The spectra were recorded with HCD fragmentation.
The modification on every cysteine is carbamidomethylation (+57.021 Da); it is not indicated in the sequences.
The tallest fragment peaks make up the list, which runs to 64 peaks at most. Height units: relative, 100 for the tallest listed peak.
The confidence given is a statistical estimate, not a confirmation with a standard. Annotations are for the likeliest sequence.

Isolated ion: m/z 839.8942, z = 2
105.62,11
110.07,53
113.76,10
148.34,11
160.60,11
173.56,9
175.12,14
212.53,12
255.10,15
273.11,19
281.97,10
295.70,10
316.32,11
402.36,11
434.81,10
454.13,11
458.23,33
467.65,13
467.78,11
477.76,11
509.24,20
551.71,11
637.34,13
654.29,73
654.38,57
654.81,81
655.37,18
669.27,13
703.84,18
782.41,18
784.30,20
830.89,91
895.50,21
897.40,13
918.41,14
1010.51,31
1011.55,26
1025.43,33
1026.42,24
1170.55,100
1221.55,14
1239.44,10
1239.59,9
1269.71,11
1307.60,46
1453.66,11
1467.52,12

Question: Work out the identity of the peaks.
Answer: 175.12: y1, 458.23: y4, 782.41: y7, 895.50: y8, 1010.51: y9, 1170.55: y10, 1307.60: y11, 703.84: y12++, 273.11: b2, 509.24: b4, 669.27: b5, 784.30: b6, 1025.43: b8, 1221.55: b10, 637.34: y6-NH3, 255.10: b2-H2O, 830.89: precursor-H2O++, 110.07: immonium H

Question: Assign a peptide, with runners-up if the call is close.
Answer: {"(+42.01)-ETVHCDLQPVGPER": "confident"}